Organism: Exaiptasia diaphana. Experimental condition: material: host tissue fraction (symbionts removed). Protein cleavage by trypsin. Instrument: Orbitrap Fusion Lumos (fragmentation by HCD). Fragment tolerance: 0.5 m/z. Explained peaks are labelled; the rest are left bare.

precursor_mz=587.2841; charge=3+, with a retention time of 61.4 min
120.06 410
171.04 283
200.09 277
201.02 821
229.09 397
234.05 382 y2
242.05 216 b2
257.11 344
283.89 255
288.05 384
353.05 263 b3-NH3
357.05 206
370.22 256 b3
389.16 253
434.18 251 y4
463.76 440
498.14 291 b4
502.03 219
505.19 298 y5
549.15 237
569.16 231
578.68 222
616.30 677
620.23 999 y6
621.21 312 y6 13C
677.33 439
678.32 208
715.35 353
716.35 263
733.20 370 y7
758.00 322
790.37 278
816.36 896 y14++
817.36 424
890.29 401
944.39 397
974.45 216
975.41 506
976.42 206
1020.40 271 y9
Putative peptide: QLQQLEDD[Carbamidomethyl]LDAAESK
How sure: very low, 25%
Other contenders: QLQQLED[Carbamidomethyl]DLDAAESK - very low, 25%; QLQQLEDDLD[Carbamidomethyl]AAESK - very low, 20%; QLQQLE[Carbamidomethyl]DDLDAAESK - very low, 5%
The peaks do not settle the modification site.
Neutral mass: 1758.830 Da